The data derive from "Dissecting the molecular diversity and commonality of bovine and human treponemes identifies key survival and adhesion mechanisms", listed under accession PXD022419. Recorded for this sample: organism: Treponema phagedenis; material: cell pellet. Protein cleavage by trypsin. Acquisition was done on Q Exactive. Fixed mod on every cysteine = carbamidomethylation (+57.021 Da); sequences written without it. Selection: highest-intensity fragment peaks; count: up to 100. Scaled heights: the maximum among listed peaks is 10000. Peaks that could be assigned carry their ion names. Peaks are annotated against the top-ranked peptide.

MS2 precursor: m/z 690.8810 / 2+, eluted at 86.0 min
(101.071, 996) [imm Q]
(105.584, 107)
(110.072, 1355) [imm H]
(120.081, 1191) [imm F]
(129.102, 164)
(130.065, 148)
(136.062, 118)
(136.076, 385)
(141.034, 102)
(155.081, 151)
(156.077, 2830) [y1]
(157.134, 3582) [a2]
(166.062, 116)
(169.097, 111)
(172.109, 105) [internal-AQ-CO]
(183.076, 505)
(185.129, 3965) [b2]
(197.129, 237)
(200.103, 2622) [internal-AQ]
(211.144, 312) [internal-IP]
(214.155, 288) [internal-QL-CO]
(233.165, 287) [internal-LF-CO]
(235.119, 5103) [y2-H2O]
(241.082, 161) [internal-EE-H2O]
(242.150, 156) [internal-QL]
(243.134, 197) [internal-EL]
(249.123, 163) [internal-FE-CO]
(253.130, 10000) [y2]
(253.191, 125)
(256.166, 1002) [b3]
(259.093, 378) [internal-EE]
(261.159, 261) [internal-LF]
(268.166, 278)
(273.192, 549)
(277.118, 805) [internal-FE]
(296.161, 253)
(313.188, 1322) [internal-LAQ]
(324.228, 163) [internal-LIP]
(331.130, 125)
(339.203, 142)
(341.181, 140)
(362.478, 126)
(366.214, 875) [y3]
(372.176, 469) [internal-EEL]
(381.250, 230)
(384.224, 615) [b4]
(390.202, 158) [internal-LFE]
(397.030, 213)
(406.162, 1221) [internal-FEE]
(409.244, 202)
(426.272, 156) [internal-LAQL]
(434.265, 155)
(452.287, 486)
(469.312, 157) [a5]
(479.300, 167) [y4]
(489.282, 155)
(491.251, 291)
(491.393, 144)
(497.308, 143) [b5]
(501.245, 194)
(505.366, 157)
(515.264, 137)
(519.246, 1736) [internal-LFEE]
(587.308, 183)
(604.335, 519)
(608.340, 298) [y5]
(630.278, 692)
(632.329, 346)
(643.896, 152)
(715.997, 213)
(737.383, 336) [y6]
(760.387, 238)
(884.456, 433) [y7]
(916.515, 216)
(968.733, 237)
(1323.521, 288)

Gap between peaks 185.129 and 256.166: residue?
The difference is 71.037, which corresponds to alanine (A), residue mass 71.037.

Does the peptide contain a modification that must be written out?
No, none.

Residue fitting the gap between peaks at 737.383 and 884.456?
The gap amounts to 147.073; the matching residue is phenylalanine (F) at residue mass 147.068.

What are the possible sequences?
1. ALAQLFEELIPH	confident

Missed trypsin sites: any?
No site was missed.